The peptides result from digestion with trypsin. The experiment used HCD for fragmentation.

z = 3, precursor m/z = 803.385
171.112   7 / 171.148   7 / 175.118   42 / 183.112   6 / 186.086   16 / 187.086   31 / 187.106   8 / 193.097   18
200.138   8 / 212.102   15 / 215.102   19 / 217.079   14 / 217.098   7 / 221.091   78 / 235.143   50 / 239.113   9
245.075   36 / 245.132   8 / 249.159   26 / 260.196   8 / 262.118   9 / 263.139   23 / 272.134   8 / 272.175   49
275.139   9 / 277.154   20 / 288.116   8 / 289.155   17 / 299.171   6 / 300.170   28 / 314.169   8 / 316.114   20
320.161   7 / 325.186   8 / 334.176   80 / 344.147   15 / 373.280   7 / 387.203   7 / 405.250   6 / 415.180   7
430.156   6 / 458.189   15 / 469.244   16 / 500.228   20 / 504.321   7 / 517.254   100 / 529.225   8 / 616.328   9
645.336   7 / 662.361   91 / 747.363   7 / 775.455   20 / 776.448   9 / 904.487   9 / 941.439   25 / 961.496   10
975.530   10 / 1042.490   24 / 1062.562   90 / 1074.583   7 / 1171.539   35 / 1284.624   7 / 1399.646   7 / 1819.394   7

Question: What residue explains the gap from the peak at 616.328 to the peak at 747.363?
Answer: A residue mass of 131.040, that of methionine (M), matches the observed gap of 131.035.

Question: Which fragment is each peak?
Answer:
175.118 y1
193.097 a2
221.091 b2
272.134 y2-NH3
299.171 int ANI
314.169 int VVD
316.114 int DEA
334.176 b3
344.147 int VDE
415.180 int VDEA
430.156 int DEAN
500.228 y4-NH3
517.254 y4
616.328 y5
747.363 y6
941.439 y8
1042.490 y9
1171.539 y10
1284.624 y11

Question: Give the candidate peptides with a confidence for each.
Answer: YGLYVVDEANIETHGMVPMNR - very strong

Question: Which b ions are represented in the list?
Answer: b2 and b3.

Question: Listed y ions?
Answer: y1, y4, y5, y6, y8, y9, y10 and y11.

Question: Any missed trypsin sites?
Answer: No.

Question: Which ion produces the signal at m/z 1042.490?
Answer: m/z 1042.490 is y9: the last 9 residues (THGMVPMNR), charge 1+.